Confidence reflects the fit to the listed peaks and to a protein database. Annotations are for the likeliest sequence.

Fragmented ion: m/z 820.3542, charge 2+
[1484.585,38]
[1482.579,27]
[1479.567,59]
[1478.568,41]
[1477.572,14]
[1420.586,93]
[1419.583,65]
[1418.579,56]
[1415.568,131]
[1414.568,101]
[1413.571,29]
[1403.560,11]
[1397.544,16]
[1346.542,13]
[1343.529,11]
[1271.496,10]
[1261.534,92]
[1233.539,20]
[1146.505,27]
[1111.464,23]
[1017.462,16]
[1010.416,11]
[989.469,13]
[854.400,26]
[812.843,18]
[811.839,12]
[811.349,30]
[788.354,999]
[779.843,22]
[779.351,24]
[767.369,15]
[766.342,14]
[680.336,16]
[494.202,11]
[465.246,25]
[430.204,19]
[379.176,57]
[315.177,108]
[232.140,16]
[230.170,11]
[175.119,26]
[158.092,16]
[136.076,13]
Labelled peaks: Imm-Y (136.08) | y1-NH3 (158.09) | y1 (175.12) | y2 (232.14) | y3-CH4SO (315.18) | y3 (379.18) | y4-CH4SO (430.20) | b1 (465.25) | y4 (494.20) | b3 (680.34) | b4 (767.37) | prec-CH4SO++ (788.35) | prec-H2O++ (811.35) | prec-NH3++ (811.84) | b5 (854.40) | a6 (989.47) | y9-CH4SO (1010.42) | b6 (1017.46) | y10-CH4SO (1111.46) | b7 (1146.51) | a8 (1233.54) | b8 (1261.53)
Sequences that fit:
1. [+304.2071]-C[+57.0215]TNSSYEDM[+15.9949]GR - 99%
Mass error: -0.0 ppm
Cleavages seen: 9 of 10
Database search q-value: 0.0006
Protein match: Aconitate hydratase, mitochondrial (Aco2, Q99KI0)
Residues: 385-395
Taxon: Mus musculus
Termini: one end was not made by the enzyme
Order not fixed by the main ion series: T2-N3

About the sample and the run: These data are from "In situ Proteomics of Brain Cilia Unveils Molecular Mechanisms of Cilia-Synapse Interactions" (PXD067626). Source species: Mus musculus. Experimental condition: extract: streptavidin-enriched biotinylated proteins; fraction: fraction 2. The proteins were cleaved with trypsin. Dissociation method: HCD.